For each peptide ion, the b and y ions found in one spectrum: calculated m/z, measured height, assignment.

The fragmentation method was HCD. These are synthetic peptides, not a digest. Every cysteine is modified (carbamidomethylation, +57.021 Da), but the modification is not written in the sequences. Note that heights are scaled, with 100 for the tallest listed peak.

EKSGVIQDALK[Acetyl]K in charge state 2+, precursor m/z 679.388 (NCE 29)
147.113, 52 (y1)
258.145, 27 (b2)
317.218, 58 (y2)
345.177, 10 (b3)
430.302, 8 (y3)
501.340, 30 (y4)
614.351, 7 (b6)
614.867, 33 (y11^2)
616.366, 24 (y5)
744.425, 49 (y6)
857.509, 79 (y7)
956.578, 8 (y8)
1013.599, 34 (y9)
1100.631, 100 (y10)
1211.663, 11 (b11)

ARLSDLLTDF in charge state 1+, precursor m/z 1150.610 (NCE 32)
166.086, 3 (y1)
228.146, 7 (b2)
341.230, 4 (b3)
428.262, 3 (b4)
543.289, 91 (b5)
656.373, 6 (b6)
769.457, 6 (b7)
870.504, 5 (b8)
985.531, 100 (b9)

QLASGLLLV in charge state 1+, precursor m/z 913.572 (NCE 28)
231.170, 4 (y2)
242.150, 19 (b2)
313.187, 17 (b3)
344.254, 5 (y3)
400.219, 10 (b4)
457.241, 18 (b5)
570.325, 75 (b6)
601.392, 8 (y6)
672.429, 7 (y7)
683.409, 100 (b7)
796.493, 52 (b8)

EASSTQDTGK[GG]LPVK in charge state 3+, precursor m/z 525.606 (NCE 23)
147.113, 12 (y1)
201.087, 10 (b2)
246.181, 2 (y2)
288.119, 1 (b3)
343.234, 41 (y3)
349.732, 7 (y5^2)
375.151, 1 (b4)
378.242, 17 (y6^2)
428.766, 23 (y7^2)
456.318, 21 (y4)
476.199, 1 (b5)
486.280, 22 (y8^2)
550.309, 38 (y9^2)
600.833, 100 (y10^2)
604.257, 1 (b6)
644.349, 66 (y11^2)
687.865, 85 (y12^2)
698.456, 4 (y5)
719.284, 3 (b7)
723.383, 8 (y13^2)
755.477, 26 (y6)
856.525, 10 (y7)
971.552, 18 (y8)
1099.611, 2 (y9)

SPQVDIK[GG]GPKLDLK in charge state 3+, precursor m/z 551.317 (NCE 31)
147.113, 40 (y1)
185.092, 19 (b2)
260.197, 100 (y2)
313.151, 9 (b3)
412.219, 8 (b4)
506.811, 6 (y8^2)
563.353, 13 (y9^2)
620.867, 37 (y10^2)
670.401, 49 (y11^2)
696.878, 26 (b12^2)
734.430, 26 (y12^2)
753.420, 13 (b13^2)
770.477, 13 (y7)
1012.615, 6 (y8)

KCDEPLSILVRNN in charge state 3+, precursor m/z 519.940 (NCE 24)
133.061, 7 (y1)
247.104, 4 (y2)
251.640, 2 (y4^2)
267.105, 1 (b4^2)
308.182, 21 (y5^2)
315.631, 13 (b5^2)
364.724, 12 (y6^2)
372.173, 4 (b6^2)
403.205, 19 (y3)
404.160, 1 (b3)
408.240, 7 (y7^2)
415.689, 23 (b7^2)
472.231, 9 (b8^2)
502.273, 100 (y4)
513.309, 1 (y9^2)
528.773, 10 (b9^2)
533.202, 21 (b4)
578.308, 1 (b10^2)
615.357, 89 (y5)
630.255, 16 (b5)
656.358, 7 (b11^2)
713.380, 5 (b12^2)
728.441, 18 (y6)
743.339, 26 (b6)
815.473, 27 (y7)
830.371, 35 (b7)
943.455, 33 (b8)
1056.539, 2 (b9)

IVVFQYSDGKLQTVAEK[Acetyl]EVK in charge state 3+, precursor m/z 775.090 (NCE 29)
147.113, 8 (y1)
213.160, 100 (b2)
246.181, 10 (y2)
312.228, 28 (b3)
459.297, 3 (b4)
545.329, 13 (y4)
587.355, 2 (b5)
657.885, 5 (y11^2)
674.372, 11 (y5)
686.396, 13 (y12^2)
743.909, 9 (y13^2)
745.409, 32 (y6)
750.419, 2 (b6)
787.425, 30 (y14^2)
844.477, 12 (y7)
868.957, 70 (y15^2)
932.986, 25 (y16^2)
945.525, 26 (y8)
1006.520, 68 (y17^2)
1056.055, 56 (y18^2)
1073.584, 19 (y9)
1105.589, 7 (y19^2)
1186.668, 19 (y10)
1314.763, 1 (y11)
1371.784, 7 (y12)
1486.811, 3 (y13)
1573.843, 3 (y14)
1736.906, 2 (y15)

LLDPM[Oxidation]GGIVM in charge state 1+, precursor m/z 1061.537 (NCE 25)
342.202, 1 (b3)
586.291, 9 (b5)
623.289, 2 (y6)
643.312, 7 (b6)
700.333, 35 (b7)
720.342, 94 (y7)
813.417, 100 (b8)
835.369, 22 (y8)
912.486, 75 (b9)

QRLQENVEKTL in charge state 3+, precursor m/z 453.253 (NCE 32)
132.102, 63 (y1)
233.150, 40 (y2)
263.658, 10 (b4^2)
285.167, 42 (b2)
295.181, 8 (y5^2)
328.180, 8 (b5^2)
361.245, 73 (y3)
385.201, 9 (b6^2)
398.251, 83 (b3)
490.287, 78 (y4)
526.310, 100 (b4)
589.356, 30 (y5)
613.828, 12 (b10^2)
655.352, 81 (b5)
703.398, 20 (y6)
769.395, 92 (b6)
997.506, 13 (b8)

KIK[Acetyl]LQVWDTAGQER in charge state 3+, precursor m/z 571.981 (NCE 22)
242.186, 2 (b2)
280.643, 2 (y5^2)
327.221, 21 (b5^2)
331.167, 11 (y6^2)
376.755, 13 (b6^2)
388.680, 3 (y7^2)
412.292, 8 (b3)
432.220, 3 (y3)
469.795, 21 (b7^2)
481.720, 27 (y8^2)
489.242, 76 (y4)
525.376, 14 (b4)
527.308, 12 (b8^2)
531.254, 8 (y9^2)
560.279, 47 (y5)
577.832, 26 (b9^2)
613.351, 5 (b10^2)
641.861, 3 (b11^2)
653.434, 41 (b5)
661.326, 50 (y6)
752.503, 100 (b6)
776.353, 69 (y7)
938.582, 15 (b7)
962.433, 30 (y8)
1053.609, 13 (b8)
1061.501, 3 (y9)

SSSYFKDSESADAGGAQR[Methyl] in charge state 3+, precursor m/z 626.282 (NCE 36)
175.071, 37 (b2)
189.135, 36 (y1)
223.130, 1 (y4^2)
251.640, 2 (y5^2)
262.103, 4 (b3)
317.193, 6 (y2)
388.230, 8 (y3)
425.167, 2 (b4)
445.252, 29 (y4)
502.273, 100 (y5)
572.235, 3 (b5)
573.310, 55 (y6)
589.258, 1 (y12^2)
653.305, 6 (y13^2)
688.337, 49 (y7)
759.374, 11 (y8)
815.357, 5 (b7)
846.406, 11 (y9)
851.887, 2 (y16^2)
902.389, 4 (b8)
975.449, 2 (y10)
1031.432, 5 (b9)
1062.481, 4 (y11)
1177.508, 6 (y12)
1304.528, 2 (b12)
1305.603, 1 (y13)

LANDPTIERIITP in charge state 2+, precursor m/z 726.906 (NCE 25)
116.071, 57 (y1)
185.128, 25 (b2)
217.118, 99 (y2)
299.171, 14 (b3)
330.202, 3 (y3)
414.198, 64 (b4)
505.767, 13 (b9^2)
520.311, 14 (y9^2)
562.309, 51 (b10^2)
577.824, 4 (y10^2)
599.388, 6 (y5)
612.299, 3 (b6)
618.851, 39 (b11^2)
634.846, 4 (y11^2)
669.375, 100 (b12^2)
725.383, 8 (b7)
728.430, 16 (y6)
841.514, 5 (y7)
854.425, 4 (b8)
942.562, 8 (y8)
1010.527, 8 (b9)
1039.615, 75 (y9)
1123.611, 20 (b10)
1154.642, 14 (y10)
1236.695, 69 (b11)
1268.684, 7 (y11)
1337.742, 27 (b12)

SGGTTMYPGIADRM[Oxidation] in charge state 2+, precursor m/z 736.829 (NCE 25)
166.053, 4 (y1)
202.082, 2 (b3)
303.130, 5 (b4)
322.154, 2 (y2)
388.192, 2 (y7^2)
404.178, 4 (b5)
437.181, 3 (y3)
469.724, 3 (y8^2)
508.218, 10 (y4)
535.218, 8 (b6)
678.324, 5 (y6)
698.281, 11 (b7)
775.377, 100 (y7)
938.440, 35 (y8)
965.440, 2 (b10)
1069.480, 13 (y9)
1170.528, 8 (y10)

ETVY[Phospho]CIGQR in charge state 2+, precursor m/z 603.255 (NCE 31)
175.119, 18 (y1)
231.098, 9 (b2)
303.178, 8 (y2)
360.199, 86 (y3)
473.283, 27 (y4)
488.210, 30 (y7^2)
538.733, 3 (y8^2)
633.314, 60 (y5)
876.343, 100 (y6)
975.412, 27 (y7)
1076.459, 1 (y8)